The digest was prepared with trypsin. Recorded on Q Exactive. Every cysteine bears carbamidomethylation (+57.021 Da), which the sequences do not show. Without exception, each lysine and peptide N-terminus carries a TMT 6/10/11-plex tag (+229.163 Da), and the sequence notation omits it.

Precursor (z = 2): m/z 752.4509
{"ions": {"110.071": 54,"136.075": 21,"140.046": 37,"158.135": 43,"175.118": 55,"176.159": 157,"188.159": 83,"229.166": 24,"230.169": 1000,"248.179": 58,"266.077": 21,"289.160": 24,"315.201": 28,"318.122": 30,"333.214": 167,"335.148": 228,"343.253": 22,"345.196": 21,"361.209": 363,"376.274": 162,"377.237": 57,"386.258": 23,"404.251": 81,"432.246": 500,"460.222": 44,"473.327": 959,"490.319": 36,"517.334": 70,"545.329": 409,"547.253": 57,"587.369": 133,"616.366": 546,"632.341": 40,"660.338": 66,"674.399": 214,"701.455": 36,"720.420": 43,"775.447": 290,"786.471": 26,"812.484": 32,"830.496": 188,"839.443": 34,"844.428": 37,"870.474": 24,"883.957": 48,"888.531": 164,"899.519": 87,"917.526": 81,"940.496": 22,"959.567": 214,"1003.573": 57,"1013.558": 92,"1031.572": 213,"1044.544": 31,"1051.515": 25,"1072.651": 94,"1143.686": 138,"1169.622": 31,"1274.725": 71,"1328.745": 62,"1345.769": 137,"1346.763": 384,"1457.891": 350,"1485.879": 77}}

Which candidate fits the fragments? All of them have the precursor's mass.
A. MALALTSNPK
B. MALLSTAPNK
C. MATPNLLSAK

Candidate A.

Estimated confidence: very strong
Fragment annotation:
* 230.169 = whole tag
* 333.214 = a1
* 361.209 = b1
* 376.274 = y1
* 404.251 = a2
* 432.246 = b2
* 473.327 = y2
* 517.334 = a3
* 545.329 = b3
* 587.369 = y3
* 616.366 = b4
* 674.399 = y4
* 775.447 = y5
* 812.484 = b6-H2O
* 830.496 = b6
* 888.531 = y6
* 899.519 = b7-H2O
* 917.526 = b7
* 959.567 = y7
* 1003.573 = a8
* 1013.558 = b8-H2O
* 1031.572 = b8
* 1072.651 = y8
* 1143.686 = y9